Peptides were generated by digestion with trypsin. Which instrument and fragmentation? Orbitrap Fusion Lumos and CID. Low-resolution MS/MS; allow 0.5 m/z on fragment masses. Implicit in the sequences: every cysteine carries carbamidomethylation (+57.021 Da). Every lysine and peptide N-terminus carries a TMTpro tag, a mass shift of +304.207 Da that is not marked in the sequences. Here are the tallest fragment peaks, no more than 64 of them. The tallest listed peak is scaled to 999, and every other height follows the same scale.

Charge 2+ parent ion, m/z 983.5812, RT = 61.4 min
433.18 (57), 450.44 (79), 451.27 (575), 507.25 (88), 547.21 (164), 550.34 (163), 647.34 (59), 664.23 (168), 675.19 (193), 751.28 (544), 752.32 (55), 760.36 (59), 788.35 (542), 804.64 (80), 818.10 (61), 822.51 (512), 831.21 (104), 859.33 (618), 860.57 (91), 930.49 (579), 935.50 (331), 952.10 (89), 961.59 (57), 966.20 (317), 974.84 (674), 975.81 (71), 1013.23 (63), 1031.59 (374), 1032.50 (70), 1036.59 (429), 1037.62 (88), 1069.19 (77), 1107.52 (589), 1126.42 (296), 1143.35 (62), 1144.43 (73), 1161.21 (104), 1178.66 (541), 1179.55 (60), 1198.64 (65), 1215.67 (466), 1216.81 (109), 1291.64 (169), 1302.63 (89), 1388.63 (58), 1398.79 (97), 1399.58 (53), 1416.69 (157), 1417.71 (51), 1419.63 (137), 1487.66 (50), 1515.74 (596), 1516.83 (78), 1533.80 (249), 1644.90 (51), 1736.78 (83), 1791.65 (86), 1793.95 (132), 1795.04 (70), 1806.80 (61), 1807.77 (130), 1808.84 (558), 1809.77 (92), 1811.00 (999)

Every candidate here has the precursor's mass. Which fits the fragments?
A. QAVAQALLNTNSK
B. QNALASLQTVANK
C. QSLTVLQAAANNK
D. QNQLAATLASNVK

Option D. Counting the matched b and y ions gives 6 for A, 7 for B, 5 for C and 24 for D.

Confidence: very strong
Fragment annotation:
  451.27 y1
  547.21 b2
  550.34 y2
  664.23 y3
  675.19 b3
  751.28 y4
  752.32 y4 13C
  760.36 a4
  788.35 b4
  822.51 y5
  859.33 b5
  930.49 b6
  935.50 y6
  974.84 precursor-18^2
  1031.59 b7
  1032.50 b7 13C
  1036.59 y7
  1037.62 y7 13C
  1107.52 y8
  1144.43 b8
  1178.66 y9
  1179.55 y9 13C
  1198.64 b9-17
  1215.67 b9
  1216.81 b9 13C
  1291.64 y10
  1302.63 b10
  1388.63 a11
  1398.79 b11-18
  1416.69 b11
  1417.71 b11 13C
  1419.63 y11
  1515.74 b12
  1533.80 y12